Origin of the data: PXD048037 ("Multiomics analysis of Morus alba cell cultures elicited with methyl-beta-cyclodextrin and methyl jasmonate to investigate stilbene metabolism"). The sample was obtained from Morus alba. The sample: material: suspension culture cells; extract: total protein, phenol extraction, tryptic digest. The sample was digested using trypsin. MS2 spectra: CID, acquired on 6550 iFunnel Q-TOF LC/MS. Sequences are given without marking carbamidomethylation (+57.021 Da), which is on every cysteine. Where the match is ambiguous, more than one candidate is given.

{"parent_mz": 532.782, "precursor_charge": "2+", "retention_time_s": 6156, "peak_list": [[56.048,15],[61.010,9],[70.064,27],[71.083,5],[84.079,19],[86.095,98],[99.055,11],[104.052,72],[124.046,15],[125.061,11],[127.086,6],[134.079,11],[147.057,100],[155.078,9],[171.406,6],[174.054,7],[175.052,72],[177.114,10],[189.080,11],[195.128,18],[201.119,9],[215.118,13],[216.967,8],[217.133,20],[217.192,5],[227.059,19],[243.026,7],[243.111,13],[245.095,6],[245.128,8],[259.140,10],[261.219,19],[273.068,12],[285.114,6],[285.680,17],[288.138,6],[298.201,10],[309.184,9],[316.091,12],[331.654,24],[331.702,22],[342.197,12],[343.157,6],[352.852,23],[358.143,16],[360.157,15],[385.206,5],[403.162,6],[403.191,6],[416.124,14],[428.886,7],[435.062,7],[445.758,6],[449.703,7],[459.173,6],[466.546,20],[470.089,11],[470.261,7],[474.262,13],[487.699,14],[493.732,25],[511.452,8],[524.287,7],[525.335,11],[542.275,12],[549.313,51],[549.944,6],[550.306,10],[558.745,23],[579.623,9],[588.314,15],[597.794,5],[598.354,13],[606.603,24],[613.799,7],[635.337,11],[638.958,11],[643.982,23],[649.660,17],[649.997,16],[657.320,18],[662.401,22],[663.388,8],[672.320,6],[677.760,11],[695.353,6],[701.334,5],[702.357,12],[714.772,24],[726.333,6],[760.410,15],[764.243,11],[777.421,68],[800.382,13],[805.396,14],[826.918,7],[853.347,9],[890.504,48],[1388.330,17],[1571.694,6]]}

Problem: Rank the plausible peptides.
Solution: {"[Carbamyl]-MLDINLFR": 0.90}

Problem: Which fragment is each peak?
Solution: L/I immonium at 86.10, M immonium at 104.05, a1 at 147.06, b1 at 175.05, b2 at 288.14, y5^2 at 331.70, b3 at 403.16, y7^2 at 445.76, y4 at 549.31, y5 at 662.40, y6-17 at 760.41, y6 at 777.42, y7 at 890.50

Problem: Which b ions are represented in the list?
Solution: b1, b2 and b3.

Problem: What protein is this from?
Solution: serine--tRNA ligase (L484_001167, W9RWJ2, Morus notabilis), residues 1 to 8.

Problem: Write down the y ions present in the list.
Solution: y4, y5, y6 and y7.